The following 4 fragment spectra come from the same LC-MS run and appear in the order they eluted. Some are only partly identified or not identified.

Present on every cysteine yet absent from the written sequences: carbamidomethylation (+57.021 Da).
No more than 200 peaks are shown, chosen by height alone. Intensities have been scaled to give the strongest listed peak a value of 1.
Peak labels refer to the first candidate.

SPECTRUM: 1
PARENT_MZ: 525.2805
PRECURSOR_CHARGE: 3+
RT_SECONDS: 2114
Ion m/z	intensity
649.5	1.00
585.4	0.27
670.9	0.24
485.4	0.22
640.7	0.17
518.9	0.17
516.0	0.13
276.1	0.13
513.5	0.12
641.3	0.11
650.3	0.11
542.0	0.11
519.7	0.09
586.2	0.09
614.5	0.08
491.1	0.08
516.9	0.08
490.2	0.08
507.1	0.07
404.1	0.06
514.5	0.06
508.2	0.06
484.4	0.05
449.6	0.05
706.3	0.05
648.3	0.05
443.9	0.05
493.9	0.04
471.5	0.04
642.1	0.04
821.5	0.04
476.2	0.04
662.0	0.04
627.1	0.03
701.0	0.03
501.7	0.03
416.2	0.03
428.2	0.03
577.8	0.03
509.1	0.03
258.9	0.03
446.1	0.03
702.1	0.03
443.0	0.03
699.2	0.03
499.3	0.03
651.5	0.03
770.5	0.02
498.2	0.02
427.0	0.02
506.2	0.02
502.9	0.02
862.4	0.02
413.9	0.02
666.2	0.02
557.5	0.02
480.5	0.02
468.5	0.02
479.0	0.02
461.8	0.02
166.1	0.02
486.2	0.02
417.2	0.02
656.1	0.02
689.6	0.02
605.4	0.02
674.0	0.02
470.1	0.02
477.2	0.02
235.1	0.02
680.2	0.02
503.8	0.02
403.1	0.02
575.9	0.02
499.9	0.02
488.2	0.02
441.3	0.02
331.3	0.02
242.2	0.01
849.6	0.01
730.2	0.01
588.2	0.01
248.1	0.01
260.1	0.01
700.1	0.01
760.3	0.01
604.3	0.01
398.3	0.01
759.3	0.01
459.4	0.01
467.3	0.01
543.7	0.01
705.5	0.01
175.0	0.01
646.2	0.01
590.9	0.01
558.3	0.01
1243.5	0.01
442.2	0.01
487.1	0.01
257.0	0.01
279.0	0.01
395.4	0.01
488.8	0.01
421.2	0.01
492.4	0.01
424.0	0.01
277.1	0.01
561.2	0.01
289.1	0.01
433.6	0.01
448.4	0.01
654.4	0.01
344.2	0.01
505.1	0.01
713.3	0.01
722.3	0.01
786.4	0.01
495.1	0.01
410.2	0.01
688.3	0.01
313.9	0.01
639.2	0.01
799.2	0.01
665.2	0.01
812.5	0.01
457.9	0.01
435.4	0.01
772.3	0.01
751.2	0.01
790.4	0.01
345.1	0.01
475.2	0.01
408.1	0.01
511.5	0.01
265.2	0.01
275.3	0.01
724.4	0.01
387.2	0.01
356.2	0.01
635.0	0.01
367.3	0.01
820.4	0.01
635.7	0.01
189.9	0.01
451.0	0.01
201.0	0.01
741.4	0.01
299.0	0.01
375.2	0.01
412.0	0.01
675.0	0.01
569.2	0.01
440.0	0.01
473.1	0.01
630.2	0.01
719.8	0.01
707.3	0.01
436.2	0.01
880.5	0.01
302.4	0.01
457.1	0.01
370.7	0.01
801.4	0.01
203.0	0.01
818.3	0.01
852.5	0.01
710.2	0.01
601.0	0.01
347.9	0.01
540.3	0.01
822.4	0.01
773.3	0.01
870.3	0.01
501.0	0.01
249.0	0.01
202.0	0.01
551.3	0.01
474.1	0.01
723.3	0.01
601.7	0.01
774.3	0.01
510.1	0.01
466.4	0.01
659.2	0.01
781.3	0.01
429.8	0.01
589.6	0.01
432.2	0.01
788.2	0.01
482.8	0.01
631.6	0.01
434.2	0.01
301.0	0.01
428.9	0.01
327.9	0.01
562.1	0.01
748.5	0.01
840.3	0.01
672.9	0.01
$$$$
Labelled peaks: 446.1 = y3+ | 449.6 = y9++ | 485.4 = y10++ | 542.0 = y11++ | 585.4 = y12++ | 649.5 = y13++ | 276.1 = b2+ | 404.1 = b3+ | 491.1 = b4+ | 443.9 = b9++ | 428.2 = y3-H2O+ | 640.7 = y13-H2O++ or y13-NH3++ | 518.9 = precursor-H2O+++
Proposed peptides: {"FQQSIAPGGLAGDRR selected as M+1": "99%"}

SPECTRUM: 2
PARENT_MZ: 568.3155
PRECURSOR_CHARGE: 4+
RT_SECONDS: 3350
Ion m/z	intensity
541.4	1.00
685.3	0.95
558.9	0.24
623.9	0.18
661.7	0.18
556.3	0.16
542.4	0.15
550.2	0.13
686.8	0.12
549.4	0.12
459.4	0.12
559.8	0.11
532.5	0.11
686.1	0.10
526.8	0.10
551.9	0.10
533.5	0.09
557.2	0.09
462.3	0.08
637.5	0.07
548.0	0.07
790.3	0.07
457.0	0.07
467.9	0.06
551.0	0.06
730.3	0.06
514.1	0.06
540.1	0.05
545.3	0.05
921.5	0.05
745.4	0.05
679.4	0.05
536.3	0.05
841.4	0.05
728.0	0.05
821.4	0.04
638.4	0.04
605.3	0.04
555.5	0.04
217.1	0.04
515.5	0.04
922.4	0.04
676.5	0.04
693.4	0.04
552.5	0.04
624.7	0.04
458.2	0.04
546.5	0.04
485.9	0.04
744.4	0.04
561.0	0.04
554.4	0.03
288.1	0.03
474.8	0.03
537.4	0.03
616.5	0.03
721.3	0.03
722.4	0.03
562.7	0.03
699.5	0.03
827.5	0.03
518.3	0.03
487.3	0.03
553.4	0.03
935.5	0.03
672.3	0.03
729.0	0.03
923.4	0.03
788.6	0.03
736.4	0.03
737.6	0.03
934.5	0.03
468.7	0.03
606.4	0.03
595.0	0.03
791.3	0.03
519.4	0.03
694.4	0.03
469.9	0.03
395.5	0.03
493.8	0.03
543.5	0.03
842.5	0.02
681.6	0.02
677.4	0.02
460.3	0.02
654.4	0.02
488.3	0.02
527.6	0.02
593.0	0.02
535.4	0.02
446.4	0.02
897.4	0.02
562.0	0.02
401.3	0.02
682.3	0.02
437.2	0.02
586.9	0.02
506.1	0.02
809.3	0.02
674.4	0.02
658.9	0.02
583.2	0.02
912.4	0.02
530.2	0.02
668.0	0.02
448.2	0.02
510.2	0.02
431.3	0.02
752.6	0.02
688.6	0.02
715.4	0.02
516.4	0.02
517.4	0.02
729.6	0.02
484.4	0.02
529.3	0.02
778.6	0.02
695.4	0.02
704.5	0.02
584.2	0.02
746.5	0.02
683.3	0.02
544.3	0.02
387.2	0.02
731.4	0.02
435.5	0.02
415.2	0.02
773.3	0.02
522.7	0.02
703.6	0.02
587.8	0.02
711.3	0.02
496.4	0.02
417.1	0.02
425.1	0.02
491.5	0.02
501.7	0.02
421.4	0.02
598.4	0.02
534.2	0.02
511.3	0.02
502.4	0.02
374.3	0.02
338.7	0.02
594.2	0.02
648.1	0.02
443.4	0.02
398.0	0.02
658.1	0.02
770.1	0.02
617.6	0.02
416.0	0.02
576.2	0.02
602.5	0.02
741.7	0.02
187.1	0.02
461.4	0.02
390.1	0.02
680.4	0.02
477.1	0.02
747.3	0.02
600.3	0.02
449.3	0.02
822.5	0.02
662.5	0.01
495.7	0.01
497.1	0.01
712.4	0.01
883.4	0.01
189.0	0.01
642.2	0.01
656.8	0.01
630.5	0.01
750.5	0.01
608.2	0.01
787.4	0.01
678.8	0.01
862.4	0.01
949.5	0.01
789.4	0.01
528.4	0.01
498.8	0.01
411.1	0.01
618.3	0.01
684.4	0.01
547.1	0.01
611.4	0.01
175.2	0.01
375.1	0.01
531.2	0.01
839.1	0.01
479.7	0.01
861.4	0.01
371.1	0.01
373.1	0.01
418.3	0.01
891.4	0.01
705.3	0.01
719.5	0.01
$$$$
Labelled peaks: 459.4 = y8++ | 686.8 = y12++ | 623.9 = y17+++ | 661.7 = y18+++ | 685.3 = y19+++ | 217.1 = b2+ | 288.1 = b3+ | 897.4 = b9+ | 556.3 = b11++
Proposed peptides: {"SEALSKPALVDQLGLESIKDR selected as M+1": "99%"}

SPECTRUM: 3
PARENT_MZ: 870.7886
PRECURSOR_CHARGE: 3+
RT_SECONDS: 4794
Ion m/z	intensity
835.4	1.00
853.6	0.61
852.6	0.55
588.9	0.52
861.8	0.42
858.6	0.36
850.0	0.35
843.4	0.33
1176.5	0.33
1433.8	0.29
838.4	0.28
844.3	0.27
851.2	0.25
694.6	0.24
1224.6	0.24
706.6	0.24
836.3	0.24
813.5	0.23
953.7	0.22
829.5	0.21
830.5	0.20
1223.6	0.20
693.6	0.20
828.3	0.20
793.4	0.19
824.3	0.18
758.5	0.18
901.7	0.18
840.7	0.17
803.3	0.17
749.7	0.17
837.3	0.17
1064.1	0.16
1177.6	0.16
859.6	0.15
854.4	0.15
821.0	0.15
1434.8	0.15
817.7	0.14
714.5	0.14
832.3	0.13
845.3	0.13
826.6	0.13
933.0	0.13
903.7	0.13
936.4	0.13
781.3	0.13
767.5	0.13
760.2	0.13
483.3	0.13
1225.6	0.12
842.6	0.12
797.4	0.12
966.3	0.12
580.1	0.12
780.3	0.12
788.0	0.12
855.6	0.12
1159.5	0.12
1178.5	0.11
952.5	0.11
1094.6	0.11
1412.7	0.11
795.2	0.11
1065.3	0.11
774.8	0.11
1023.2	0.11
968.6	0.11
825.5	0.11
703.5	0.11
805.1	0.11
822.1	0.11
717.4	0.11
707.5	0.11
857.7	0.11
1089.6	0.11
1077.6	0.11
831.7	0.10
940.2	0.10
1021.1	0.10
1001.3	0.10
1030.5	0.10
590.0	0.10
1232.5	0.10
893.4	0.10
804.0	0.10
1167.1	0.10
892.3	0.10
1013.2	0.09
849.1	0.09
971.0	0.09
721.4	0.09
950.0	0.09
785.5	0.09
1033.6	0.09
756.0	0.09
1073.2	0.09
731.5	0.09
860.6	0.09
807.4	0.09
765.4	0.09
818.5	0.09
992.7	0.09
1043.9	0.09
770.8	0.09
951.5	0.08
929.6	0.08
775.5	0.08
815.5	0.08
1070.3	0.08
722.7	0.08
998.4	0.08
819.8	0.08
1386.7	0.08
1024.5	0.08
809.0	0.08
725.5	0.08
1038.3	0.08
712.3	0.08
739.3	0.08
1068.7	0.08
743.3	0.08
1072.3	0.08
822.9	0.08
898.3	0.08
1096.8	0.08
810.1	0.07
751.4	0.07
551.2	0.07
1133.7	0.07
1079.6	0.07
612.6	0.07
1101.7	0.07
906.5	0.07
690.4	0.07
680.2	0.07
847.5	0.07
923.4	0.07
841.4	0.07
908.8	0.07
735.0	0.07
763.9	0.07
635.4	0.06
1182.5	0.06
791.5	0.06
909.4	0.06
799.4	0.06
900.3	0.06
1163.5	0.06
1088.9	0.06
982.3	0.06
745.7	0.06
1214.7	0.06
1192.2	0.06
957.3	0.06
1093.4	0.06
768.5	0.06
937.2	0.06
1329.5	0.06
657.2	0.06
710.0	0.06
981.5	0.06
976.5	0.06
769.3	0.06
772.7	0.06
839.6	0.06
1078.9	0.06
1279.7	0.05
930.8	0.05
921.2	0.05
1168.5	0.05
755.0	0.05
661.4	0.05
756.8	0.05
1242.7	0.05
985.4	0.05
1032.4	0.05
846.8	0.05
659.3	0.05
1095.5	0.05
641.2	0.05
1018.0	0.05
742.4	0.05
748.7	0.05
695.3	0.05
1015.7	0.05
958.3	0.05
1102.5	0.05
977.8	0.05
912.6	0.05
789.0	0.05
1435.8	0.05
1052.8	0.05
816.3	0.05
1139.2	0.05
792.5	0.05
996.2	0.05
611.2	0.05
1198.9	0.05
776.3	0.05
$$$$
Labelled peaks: 780.3 = y8+ | 909.4 = y9+ | 966.3 = y10+ | 1079.6 = y11+ | 1176.5 = y12+ | 588.9 = y12++ | 1386.7 = y14+ | 758.5 = y15++ | 483.3 = b4+ | 981.5 = b8+ | 1094.6 = b9+ | 1223.6 = b10+ | 1433.8 = b12+ | 717.4 = b12++ | 1023.2 = b19++ | 1095.5 = b9+ M+1 | 1177.6 = y12+ M+1 | 1434.8 = b12+ M+1
Proposed peptides: {"LQQLPCQILEPIPLGEGTGVGMMK selected as M+1": "85%"}

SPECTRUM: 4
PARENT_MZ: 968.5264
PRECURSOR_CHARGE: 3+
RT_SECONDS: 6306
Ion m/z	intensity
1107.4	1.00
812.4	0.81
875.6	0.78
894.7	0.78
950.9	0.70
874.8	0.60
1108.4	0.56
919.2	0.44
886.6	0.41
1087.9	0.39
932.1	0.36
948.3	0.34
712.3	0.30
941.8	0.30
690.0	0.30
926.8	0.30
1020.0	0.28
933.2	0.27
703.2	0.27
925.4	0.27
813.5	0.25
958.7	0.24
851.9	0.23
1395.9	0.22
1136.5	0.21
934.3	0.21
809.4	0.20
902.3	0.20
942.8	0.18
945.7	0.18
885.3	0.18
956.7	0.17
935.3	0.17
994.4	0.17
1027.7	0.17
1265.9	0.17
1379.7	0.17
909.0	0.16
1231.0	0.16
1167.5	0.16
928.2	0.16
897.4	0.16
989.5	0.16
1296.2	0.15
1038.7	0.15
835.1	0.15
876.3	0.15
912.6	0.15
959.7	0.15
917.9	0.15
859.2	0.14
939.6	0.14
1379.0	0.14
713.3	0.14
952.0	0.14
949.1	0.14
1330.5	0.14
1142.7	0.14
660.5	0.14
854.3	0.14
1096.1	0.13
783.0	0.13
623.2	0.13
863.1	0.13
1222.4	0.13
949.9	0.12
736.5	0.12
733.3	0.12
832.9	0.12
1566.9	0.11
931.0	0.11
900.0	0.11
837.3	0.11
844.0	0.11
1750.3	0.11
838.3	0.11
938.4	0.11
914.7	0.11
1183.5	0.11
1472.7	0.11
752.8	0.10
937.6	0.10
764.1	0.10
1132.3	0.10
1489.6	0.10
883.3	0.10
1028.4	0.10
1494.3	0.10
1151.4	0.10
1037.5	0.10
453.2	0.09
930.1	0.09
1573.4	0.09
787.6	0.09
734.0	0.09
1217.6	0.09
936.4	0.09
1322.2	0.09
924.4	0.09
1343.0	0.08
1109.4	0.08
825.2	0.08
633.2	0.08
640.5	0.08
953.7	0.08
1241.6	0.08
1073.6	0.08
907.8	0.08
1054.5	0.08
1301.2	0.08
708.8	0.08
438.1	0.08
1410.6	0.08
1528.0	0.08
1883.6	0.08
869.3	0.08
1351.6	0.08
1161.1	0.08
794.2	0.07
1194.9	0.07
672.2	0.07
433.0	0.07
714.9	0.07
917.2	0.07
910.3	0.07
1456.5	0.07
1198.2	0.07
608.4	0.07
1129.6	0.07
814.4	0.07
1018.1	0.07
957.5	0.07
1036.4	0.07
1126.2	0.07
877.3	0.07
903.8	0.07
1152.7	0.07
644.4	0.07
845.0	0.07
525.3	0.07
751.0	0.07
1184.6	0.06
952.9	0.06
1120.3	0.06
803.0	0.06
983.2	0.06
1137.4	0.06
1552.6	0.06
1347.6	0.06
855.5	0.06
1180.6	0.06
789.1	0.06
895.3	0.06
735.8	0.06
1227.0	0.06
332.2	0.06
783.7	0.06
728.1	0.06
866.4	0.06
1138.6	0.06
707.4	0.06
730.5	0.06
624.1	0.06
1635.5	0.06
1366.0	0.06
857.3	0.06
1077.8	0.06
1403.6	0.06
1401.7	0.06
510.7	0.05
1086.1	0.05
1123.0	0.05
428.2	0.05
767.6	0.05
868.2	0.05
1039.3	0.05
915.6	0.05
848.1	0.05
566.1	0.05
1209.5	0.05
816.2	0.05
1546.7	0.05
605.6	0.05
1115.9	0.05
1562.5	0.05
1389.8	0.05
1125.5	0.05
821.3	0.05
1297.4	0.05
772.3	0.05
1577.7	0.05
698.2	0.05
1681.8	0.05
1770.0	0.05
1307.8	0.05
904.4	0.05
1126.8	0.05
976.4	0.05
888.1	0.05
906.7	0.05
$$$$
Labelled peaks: 712.3 = y6+ | 875.6 = y7+ | 976.4 = y8+ | 1136.5 = y9+ | 812.4 = y14++ | 876.3 = y16++ | 1231.0 = y24++ | 1151.4 = b12+ | 640.5 = b14++ | 690.0 = b15++ | 733.3 = b16++ | 1552.6 = b17+ | 1096.1 = b22++ | 1265.9 = b25++ | 1322.2 = b26++ | 874.8 = b19-H2O++ | 713.3 = y6+ M+1 | 1137.4 = y9+ M+1
Proposed peptides: {"TPFPPSLVAGALAGVSSTLCTYPLELIK selected as M+1": "65%"}

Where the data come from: The protein sample was treated with trypsin for digestion. The experiment used CID for fragmentation. Fragment tolerance: 0.5 m/z.